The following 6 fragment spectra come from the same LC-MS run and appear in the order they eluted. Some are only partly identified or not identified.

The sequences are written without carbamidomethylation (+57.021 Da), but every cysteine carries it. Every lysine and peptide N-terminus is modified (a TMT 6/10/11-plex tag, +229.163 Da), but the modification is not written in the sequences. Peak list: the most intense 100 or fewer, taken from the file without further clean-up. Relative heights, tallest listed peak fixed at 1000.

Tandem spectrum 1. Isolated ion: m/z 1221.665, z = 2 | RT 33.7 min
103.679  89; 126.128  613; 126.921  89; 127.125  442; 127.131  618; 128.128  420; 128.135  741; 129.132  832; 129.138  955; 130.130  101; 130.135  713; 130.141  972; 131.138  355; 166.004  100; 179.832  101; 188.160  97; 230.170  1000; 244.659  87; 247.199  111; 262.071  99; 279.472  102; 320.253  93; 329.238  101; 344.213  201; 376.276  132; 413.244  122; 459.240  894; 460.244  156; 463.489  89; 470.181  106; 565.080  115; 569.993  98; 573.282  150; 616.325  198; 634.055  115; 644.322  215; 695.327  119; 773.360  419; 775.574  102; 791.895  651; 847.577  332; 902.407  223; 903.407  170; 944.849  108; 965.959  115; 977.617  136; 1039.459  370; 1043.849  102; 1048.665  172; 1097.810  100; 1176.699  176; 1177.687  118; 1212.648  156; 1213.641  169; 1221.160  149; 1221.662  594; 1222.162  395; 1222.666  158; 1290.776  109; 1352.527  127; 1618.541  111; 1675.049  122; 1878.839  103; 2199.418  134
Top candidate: NDNAEEHLLEAENKK selected as M+1
Conf.: 99%
Elemental formula: C96[13C]12H176N25[15N]3O35
Calculated mass: 2440.3167 Da
Backbone bonds with an ion: 10 of 14
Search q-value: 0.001
Interpreted peaks: 126.128 tag reporter, 127.125 tag reporter, 127.131 tag reporter, 128.128 tag reporter, 128.135 tag reporter, 129.132 tag reporter, 129.138 tag reporter, 130.130 tag reporter, 130.135 tag reporter, 130.141 tag reporter, 131.138 tag reporter, 230.170 tag ion, 344.213 b1, 376.276 y1, 459.240 b2, 460.244 b2+i, 573.282 b3, 616.325 a4, 644.322 b4, 773.360 b5, 847.577 y3, 902.407 b6, 903.407 b6+i, 1039.459 b7, 1176.699 y6, 1212.648 precursor-NH3^2, 1221.160 precursor^2, 1221.662 precursor^2+i, 1222.162 precursor^2+2i, 1222.666 precursor^2+3i

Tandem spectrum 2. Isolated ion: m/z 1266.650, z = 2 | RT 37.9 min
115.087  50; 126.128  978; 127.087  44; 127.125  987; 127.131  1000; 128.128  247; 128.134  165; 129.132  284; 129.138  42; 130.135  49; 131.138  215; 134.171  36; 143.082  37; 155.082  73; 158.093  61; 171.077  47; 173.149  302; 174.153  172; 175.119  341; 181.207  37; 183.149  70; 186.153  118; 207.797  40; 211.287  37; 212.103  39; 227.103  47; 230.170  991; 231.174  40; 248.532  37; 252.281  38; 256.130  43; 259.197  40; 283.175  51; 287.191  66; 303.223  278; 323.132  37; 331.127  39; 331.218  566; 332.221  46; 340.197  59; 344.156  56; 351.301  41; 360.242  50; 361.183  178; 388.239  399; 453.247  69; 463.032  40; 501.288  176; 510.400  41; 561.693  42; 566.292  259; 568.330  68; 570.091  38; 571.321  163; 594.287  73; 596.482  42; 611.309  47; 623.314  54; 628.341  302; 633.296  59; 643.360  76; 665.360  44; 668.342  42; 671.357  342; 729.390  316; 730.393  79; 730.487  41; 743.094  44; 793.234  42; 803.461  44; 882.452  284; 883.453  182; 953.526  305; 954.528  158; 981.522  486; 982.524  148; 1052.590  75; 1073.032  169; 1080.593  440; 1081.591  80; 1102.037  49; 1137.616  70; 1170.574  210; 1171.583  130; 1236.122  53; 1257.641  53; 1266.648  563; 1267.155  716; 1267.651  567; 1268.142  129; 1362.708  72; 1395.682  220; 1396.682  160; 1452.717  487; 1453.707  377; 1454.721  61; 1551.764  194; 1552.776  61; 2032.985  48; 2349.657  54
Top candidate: TGP(+15.99)P(+15.99)GPGGVVGPQGPTGETGPIGER
Conf.: 75%
Interpreted peaks: 126.128 tag reporter, 127.087 int(GP-CO), 127.125 tag reporter, 127.131 tag reporter, 128.128 tag reporter, 128.134 tag reporter, 129.132 tag reporter, 129.138 tag reporter, 130.135 tag reporter, 131.138 tag reporter, 143.082 int(GP(+15.99)-CO), 155.082 int(GP), 158.093 y1-NH3, 171.077 int(GP(+15.99)), 175.119 y1, 212.103 int(GPG), 227.103 int(P(+15.99)P(+15.99)), 230.170 tag ion, 231.174 tag ion+i, 256.130 int(GPT), 303.223 a1, 331.218 b1, 332.221 b1+i, 344.156 y3-NH3, 360.242 a2, 361.183 y3, 388.239 b2, 501.288 b3, 571.321 y5, 611.309 y6-NH3, 628.341 y6, 643.360 a5, 671.357 b5, 729.390 y7, 730.393 y7+i, 882.452 b8, 883.453 b8+i, 953.526 a9, 954.528 a9+i, 981.522 b9, 982.524 b9+i, 1052.590 a10, 1073.032 y23^2, 1080.593 b10, 1081.591 b10+i, 1137.616 b11, 1170.574 y12, 1171.583 y12+i, 1257.641 precursor-H2O^2, 1266.648 precursor^2, 1267.155 precursor^2+i, 1267.651 precursor^2+2i, 1268.142 precursor^2+3i, 1395.682 y14, 1396.682 y14+i, 1452.717 y15, 1551.764 y16, 1552.776 y16+i

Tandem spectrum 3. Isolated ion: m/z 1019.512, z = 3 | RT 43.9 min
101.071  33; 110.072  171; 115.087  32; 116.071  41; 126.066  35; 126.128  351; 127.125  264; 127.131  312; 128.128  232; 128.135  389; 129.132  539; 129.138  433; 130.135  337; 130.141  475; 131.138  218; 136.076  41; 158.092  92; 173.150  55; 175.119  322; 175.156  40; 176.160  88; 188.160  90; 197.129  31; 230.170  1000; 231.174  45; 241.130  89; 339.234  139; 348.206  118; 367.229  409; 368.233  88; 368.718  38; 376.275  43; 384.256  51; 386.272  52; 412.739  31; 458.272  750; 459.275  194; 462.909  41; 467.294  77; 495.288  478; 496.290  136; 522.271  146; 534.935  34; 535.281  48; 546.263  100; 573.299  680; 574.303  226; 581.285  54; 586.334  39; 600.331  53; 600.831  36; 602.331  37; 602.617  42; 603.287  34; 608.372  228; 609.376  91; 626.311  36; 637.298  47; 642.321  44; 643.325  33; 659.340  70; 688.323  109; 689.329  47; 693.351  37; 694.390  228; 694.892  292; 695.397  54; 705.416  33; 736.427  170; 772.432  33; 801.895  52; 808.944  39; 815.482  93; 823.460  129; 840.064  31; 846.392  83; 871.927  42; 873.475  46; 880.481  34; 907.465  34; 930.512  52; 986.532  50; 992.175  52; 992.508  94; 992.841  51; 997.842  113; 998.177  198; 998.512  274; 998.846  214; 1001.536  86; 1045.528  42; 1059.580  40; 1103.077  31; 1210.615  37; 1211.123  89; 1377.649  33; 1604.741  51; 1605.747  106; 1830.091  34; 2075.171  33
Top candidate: HQIQSYTCEIDALKGTN(+0.98)DSLM(+15.99)R selected as M+1
Conf.: 80%
Interpreted peaks: 101.071 Q immonium, 110.072 H immonium, 126.128 tag reporter, 127.125 tag reporter, 127.131 tag reporter, 128.128 tag reporter, 128.135 tag reporter, 129.132 tag reporter, 129.138 tag reporter, 130.135 tag reporter, 130.141 tag reporter, 131.138 tag reporter, 136.076 Y immonium, 158.092 y1-NH3, 175.119 y1, 230.170 tag ion, 231.174 tag ion+i, 339.234 a1, 367.229 b1, 368.233 b1+i, 368.718 b4^2, 458.272 y4-CH4SO, 459.275 y4-CH4SO+i, 467.294 a2, 495.288 b2, 496.290 b2+i, 522.271 y4, 535.281 b7-H2O^2, 573.299 y5-CH4SO, 574.303 y5-CH4SO+i, 608.372 b3, 609.376 b3+i, 637.298 y5, 688.323 y6-CH4SO, 689.329 y6-CH4SO+i, 736.427 b4, 823.460 b5, 846.392 y8-CH4SO, 986.532 b6, 997.842 precursor-CH4SO^3, 998.177 precursor-CH4SO^3+i, 998.512 precursor-CH4SO^3+2i, 998.846 precursor-CH4SO^3+3i, 1604.741 b11, 1605.747 b11+i

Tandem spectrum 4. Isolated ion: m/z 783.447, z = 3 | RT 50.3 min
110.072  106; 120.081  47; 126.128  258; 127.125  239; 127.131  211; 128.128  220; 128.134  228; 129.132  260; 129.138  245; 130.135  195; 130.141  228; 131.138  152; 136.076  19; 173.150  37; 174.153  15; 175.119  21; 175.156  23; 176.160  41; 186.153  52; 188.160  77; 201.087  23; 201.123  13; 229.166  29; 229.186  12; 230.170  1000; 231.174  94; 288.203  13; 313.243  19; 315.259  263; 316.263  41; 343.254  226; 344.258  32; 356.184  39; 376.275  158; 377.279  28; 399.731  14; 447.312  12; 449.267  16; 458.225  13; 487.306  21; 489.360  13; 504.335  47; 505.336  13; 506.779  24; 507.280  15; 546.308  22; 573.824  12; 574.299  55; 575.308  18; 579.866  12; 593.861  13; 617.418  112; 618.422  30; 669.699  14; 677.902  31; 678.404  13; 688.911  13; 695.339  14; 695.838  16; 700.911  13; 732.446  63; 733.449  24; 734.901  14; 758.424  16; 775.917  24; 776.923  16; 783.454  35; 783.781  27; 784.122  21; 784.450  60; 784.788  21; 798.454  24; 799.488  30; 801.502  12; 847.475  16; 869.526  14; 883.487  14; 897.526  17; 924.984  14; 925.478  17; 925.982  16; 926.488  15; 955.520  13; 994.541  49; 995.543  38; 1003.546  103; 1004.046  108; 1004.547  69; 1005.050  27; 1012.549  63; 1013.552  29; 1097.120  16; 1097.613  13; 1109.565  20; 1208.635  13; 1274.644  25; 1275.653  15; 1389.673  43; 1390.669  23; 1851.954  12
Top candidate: IPE(+14.02)GE(+14.02)KVDFDDIQK
Conf.: 85%
Elemental formula: C98[13C]12H177N20[15N]3O32
Calculated mass: 2347.3244 Da
Backbone bonds with an ion: 10 of 13
Interpreted peaks: 120.081 F immonium, 126.128 tag reporter, 127.125 tag reporter, 127.131 tag reporter, 128.128 tag reporter, 128.134 tag reporter, 129.132 tag reporter, 129.138 tag reporter, 130.135 tag reporter, 130.141 tag reporter, 131.138 tag reporter, 230.170 tag ion, 231.174 tag ion+i, 315.259 a1, 316.263 a1+i, 343.254 b1, 344.258 b1+i, 376.275 y1, 377.279 y1+i, 487.306 y2-NH3, 504.335 y2, 505.336 y2+i, 617.418 y3, 618.422 y3+i, 677.902 b8^2, 678.404 b8^2+i, 732.446 y4, 733.449 y4+i, 783.454 precursor^3, 783.781 precursor^3+i, 784.122 precursor^3+2i, 798.454 int(PE(+14.02)GE(+14.02)K), 847.475 y5, 883.487 y11^2, 897.526 int(PE(+14.02)GE(+14.02)KV), 994.541 y6, 995.543 y6+i, 1003.546 y13^2, 1004.046 y13^2+i, 1004.547 y13^2+2i, 1005.050 y13^2+3i, 1109.565 y7, 1208.635 y8

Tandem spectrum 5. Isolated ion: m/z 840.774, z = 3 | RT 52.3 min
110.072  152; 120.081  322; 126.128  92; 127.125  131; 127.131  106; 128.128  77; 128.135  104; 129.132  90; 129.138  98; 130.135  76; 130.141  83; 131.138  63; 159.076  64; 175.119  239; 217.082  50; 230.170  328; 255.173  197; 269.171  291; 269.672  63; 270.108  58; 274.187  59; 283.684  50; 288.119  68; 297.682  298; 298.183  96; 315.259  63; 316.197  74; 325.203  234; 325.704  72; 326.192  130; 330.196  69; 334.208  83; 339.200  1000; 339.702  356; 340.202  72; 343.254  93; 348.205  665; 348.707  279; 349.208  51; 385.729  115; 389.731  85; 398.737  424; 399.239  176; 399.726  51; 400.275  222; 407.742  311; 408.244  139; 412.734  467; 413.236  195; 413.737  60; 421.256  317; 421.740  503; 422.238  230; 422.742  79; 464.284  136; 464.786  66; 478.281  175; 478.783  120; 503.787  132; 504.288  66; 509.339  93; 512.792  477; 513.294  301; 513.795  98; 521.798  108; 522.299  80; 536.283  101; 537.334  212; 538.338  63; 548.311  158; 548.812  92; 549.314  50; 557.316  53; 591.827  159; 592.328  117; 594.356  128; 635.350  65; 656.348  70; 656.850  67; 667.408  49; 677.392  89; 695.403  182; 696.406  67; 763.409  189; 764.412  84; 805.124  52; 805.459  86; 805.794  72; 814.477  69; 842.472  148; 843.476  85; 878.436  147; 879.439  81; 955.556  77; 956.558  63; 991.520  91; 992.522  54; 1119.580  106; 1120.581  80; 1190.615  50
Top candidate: IGHGTFLSASEAGALDQVDFVR selected as M+1
Conf.: 99%
Elemental formula: C109[13C]4H176N29[15N]O35
Calculated mass: 2518.3019 Da
Backbone bonds with an ion: 19 of 21
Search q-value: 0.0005
Interpreted peaks: 110.072 H immonium, 120.081 F immonium, 126.128 tag reporter, 127.125 tag reporter, 127.131 tag reporter, 128.128 tag reporter, 128.135 tag reporter, 129.132 tag reporter, 129.138 tag reporter, 130.135 tag reporter, 130.141 tag reporter, 131.138 tag reporter, 159.076 int(GT), 175.119 y1, 217.082 int(SE), 230.170 tag ion, 269.171 b3^2, 269.672 b3^2+i, 270.108 int(ASE-H2O), 274.187 y2, 288.119 int(ASE), 297.682 b4^2, 298.183 b4^2+i, 315.259 a1, 339.200 b5-H2O^2, 339.702 b5-H2O^2+i, 340.202 b5-H2O^2+2i, 343.254 b1, 348.205 b5^2, 348.707 b5^2+i, 349.208 b5^2+2i, 400.275 b2, 412.734 b6-H2O^2, 413.236 b6-H2O^2+i, 413.737 b6-H2O^2+2i, 421.256 y3, 421.740 b6^2, 422.238 b6^2+i, 422.742 b6^2+2i, 478.281 b7^2, 478.783 b7^2+i, 509.339 a3, 512.792 b8-H2O^2, 513.294 b8-H2O^2+i, 513.795 b8-H2O^2+2i, 521.798 b8^2, 522.299 b8^2+i, 536.283 y4, 537.334 b3, 538.338 b3+i, 548.311 b9-H2O^2, 548.812 b9-H2O^2+i, 549.314 b9-H2O^2+2i, 557.316 b9^2, 591.827 b10-H2O^2, 592.328 b10-H2O^2+i, 594.356 b4, 635.350 y5, 656.348 b11-H2O^2, 656.850 b11-H2O^2+i, 667.408 a5, 677.392 b5-H2O, 695.403 b5, 696.406 b5+i, 763.409 y6, 764.412 y6+i, 814.477 a6, 842.472 b6, 843.476 b6+i, 878.436 y7, 879.439 y7+i, 955.556 b7, 956.558 b7+i, 991.520 y8, 992.522 y8+i, 1119.580 y10, 1120.581 y10+i, 1190.615 y11

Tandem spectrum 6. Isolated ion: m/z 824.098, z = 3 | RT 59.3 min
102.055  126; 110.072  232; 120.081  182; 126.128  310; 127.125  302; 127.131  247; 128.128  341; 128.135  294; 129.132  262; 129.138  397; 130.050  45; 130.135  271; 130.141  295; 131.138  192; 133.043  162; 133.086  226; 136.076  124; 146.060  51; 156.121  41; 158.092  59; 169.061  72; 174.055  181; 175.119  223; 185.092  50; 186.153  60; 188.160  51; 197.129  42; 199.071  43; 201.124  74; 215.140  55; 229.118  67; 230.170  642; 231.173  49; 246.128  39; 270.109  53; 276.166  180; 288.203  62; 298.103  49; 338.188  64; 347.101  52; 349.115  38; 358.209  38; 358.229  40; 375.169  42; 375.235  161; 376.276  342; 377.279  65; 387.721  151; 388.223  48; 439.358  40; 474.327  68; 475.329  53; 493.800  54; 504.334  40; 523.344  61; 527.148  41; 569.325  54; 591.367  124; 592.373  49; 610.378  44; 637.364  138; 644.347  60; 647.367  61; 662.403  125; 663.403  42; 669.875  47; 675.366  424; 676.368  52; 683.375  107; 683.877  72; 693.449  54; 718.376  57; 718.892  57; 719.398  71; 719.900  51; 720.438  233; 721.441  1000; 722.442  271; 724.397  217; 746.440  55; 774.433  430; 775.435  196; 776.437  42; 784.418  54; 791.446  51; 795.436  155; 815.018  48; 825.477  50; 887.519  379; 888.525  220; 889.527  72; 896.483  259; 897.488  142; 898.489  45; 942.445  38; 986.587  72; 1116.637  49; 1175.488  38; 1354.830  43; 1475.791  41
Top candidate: LNW(+31.99)VIVEGECLTASYVVTR
Conf.: 85%
Elemental formula: C107[13C]4H177N26[15N]O34S
Calculated mass: 2469.2777 Da
Backbone bonds with an ion: 11 of 18
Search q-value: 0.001
Interpreted peaks: 102.055 E immonium, 126.128 tag reporter, 127.125 tag reporter, 127.131 tag reporter, 128.128 tag reporter, 128.135 tag reporter, 129.132 tag reporter, 129.138 tag reporter, 130.135 tag reporter, 130.141 tag reporter, 131.138 tag reporter, 133.043 C(cam) immonium, 136.076 Y immonium, 158.092 y1-NH3, 175.119 y1, 230.170 tag ion, 231.173 tag ion+i, 276.166 y2, 347.101 int(GEC), 358.209 y3-NH3, 375.169 int(CLT), 375.235 y3, 637.364 y5, 647.367 a3, 675.366 b3, 676.368 b3+i, 724.397 y6, 746.440 a4, 774.433 b4, 775.435 b4+i, 776.437 b4+2i, 795.436 y7, 887.519 b5, 888.525 b5+i, 889.527 b5+2i, 896.483 y8, 897.488 y8+i, 898.489 y8+2i, 986.587 b6

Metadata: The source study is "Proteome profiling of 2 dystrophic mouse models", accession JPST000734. The biological material was derived from Mus musculus. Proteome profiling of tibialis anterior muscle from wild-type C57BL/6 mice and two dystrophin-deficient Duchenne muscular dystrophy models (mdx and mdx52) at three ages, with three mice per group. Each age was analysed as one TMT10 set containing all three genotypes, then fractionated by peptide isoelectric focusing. Sample details: strain: C57BL/6 background; material: tibialis anterior muscle; health: mixed: healthy and Duchenne muscular dystrophy models; multiplexed genotypes: wild type, mdx, mdx52 (3 mice each); fraction: IEF fraction 55. Enzyme: trypsin. Spectra were recorded on Q Exactive using HCD fragmentation.